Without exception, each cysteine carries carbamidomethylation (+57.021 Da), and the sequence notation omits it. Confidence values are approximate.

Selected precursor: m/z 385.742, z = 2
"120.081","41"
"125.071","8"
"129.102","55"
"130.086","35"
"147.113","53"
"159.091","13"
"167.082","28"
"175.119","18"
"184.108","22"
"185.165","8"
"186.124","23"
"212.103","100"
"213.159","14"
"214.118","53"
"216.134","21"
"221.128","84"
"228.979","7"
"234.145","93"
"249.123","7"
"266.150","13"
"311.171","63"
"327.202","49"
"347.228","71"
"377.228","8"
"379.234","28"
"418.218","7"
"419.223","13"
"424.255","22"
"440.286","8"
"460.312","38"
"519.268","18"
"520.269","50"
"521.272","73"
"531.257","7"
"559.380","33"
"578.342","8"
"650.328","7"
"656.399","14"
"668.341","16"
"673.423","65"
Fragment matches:
* 147.113 = y1
* 234.145 = y2
* 347.228 = y3
* 460.312 = y4
* 559.380 = y5
* 673.423 = y6
* 212.103 = b2
* 311.171 = b3
* 424.255 = b4
* 129.102 = y1-H2O
* 130.086 = y1-NH3
* 216.134 = y2-H2O
* 656.399 = y6-NH3
* 184.108 = a2
* 377.228 = prec-NH3++
* 185.165 = int. VI-CO
* 186.124 = int. NV-CO
* 213.159 = int. VI
* 214.118 = int. NV
* 327.202 = int. NVI
* 440.286 = int. NVIL
Peptide call: PNVILSK (confidence 99%)
Formula: C35H63N9O10
Calculated monoisotopic mass: 769.4698 Da
Intensity explained: 66%
Precursor neutral mass: 769.469 Da
Cleavage: one end was not made by the enzyme
Order not shown by the fragments: none

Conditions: Conditions of this sample: organism: Metallosphaera javensis; material: whole cells; treatment: none (host monoculture). Proteins were cut into peptides with trypsin. MS instrument: Orbitrap Exploris 480 | fragmentation: HCD.